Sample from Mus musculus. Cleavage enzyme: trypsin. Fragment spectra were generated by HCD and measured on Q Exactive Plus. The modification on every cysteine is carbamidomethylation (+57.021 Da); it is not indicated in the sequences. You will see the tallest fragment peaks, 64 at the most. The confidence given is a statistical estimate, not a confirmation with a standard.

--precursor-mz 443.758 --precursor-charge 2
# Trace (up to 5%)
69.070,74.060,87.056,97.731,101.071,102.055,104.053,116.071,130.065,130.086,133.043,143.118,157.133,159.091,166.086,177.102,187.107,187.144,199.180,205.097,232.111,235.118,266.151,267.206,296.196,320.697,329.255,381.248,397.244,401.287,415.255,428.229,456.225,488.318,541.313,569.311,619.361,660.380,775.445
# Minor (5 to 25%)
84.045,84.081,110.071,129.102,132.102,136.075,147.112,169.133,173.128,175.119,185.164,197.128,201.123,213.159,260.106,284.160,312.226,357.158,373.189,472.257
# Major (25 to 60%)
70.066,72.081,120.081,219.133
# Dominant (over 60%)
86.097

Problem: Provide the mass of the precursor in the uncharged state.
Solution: 885.501 Da, found by subtracting 1.00728 from the m/z and multiplying the difference by 2.

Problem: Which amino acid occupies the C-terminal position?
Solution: L/I, that is, leucine or isoleucine.

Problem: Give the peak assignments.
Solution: y1 +I at 132.102; y2 +S at 219.133; y4 +PV at 415.255; b2 +VL at 213.159; b3 +V at 312.226; b4 +C at 472.257; b5 +P at 569.311; y2-H2O at 201.123; y4-H2O at 397.244; a2 at 185.164; a5 at 541.313; PV-CO internal at 169.133; VS internal at 187.107; PV internal at 197.128; VC-CO internal at 232.111; VC internal at 260.106; PVS-H2O internal at 266.151; PVS internal at 284.160; VCP internal at 357.158; LVC internal at 373.189; VCPV internal at 456.225; immonium P at 70.066; immonium V at 72.081; immonium L/I at 86.097; immonium C(cam) at 133.043

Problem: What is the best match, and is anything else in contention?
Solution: VLVCPVSI, high, 99%

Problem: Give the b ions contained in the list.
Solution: b2, b3, b4 and b5.

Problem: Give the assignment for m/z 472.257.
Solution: The ion b4 gives the peak at m/z 472.257; it corresponds to the first 4 residues (VLVC), charge 1+.